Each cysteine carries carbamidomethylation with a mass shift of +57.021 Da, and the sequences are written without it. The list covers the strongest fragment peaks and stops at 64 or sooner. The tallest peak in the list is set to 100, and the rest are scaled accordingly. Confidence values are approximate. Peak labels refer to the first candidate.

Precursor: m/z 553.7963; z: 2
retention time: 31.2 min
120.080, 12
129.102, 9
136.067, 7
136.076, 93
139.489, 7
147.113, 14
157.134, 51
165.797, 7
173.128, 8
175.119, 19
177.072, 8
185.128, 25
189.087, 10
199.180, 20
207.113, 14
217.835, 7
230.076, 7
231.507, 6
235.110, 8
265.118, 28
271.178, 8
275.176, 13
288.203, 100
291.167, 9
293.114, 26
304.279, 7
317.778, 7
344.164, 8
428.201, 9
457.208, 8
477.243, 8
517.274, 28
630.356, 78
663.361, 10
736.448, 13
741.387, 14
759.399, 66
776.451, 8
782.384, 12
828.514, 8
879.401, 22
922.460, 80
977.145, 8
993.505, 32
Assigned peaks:
- 175.119: y1
- 288.203: y2
- 517.274: y4
- 630.356: y5
- 759.399: y6
- 922.460: y7
- 993.505: y8
- 185.128: b2
- 271.178: y2-NH3
- 741.387: y6-H2O
- 157.134: a2
- 207.113: int. AY-CO
- 230.076: int. ND
- 235.110: int. AY
- 265.118: int. YE-CO
- 293.114: int. YE
- 136.076: Imm-Y
Candidate peptides:
1. LAYEINDLR: 99%
Calculated mass: 1105.5768 Da | Intensity explained: 72% | Bonds covered: 7 of 8 | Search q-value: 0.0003

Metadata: The protease used was trypsin. Instrument and fragmentation method: Q Exactive HF, HCD.